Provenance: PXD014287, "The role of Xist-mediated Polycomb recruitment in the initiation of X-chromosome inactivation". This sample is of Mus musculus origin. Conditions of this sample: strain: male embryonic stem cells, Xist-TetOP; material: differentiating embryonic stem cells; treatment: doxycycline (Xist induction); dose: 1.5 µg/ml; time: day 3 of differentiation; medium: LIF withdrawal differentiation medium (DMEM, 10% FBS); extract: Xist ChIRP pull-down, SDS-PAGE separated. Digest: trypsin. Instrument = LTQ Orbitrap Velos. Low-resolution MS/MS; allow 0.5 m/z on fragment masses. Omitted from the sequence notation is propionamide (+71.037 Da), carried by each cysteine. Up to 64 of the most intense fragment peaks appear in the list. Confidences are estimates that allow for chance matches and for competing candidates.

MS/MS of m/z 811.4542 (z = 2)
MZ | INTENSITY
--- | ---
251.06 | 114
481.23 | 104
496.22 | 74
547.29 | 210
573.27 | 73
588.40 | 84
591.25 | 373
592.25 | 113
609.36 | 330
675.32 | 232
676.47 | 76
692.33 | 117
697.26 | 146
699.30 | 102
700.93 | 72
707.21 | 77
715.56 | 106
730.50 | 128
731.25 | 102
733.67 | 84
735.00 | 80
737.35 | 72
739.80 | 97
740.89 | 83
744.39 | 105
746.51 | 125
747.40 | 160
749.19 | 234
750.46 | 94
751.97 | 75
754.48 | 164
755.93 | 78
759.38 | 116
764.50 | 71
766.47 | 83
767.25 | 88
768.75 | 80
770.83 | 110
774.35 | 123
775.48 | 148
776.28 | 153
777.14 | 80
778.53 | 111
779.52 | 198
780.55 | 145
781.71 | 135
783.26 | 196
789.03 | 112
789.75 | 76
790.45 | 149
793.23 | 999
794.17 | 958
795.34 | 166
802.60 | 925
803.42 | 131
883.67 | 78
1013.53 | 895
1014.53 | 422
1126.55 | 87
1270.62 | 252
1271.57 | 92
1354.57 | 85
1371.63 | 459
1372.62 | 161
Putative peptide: LHTGSLPQIQSTALR
How sure: 0.99
Formula: C70H120N22O22; Calculated mass: 1620.8948 Da; Mass error: -0.6 ppm; Source protein: Acetyl-CoA carboxylase 1 (Acaca, Q5SWU9); Species: Mus musculus; Precursor neutral mass: 1620.894 Da; Cleavage: one end was not made by the enzyme; Residues whose order the peaks leave open: L1-H2, G4-S5, P7-I9, S11-R15
Matched peaks:
251.06  b2
496.22  b5
547.29  y5
591.25  b6-18
592.25  b6-18 isotope
609.36  b6
675.32  y6
676.47  y6 isotope
802.60  p-18(2+)
1013.53  y9
1014.53  y9 isotope
1126.55  y10
1270.62  y12
1271.57  y12 isotope
1371.63  y13
1372.62  y13 isotope